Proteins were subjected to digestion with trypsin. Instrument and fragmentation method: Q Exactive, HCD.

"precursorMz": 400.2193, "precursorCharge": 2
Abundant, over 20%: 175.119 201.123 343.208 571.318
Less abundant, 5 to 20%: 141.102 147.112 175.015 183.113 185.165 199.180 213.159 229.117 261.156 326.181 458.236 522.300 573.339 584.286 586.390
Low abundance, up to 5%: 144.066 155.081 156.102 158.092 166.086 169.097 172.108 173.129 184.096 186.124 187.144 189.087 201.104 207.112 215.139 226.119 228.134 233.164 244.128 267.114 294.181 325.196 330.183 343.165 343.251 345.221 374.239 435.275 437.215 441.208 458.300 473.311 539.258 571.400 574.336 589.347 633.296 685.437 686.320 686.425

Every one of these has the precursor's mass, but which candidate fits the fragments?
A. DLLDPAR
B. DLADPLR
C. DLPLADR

Option A. Matched b and y ion counts: 5 for A, 3 for B and 3 for C.

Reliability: very likely, 85%
Matched peaks: 141.102 = PA-CO internal, 158.092 = y1-NH3, 169.097 = PA internal, 175.119 = y1, 201.123 = a2, 229.117 = b2, 325.196 = y3-H2O, 326.181 = y3-NH3, 343.208 = y3, 441.208 = y4-NH3, 458.236 = y4, 571.318 = y5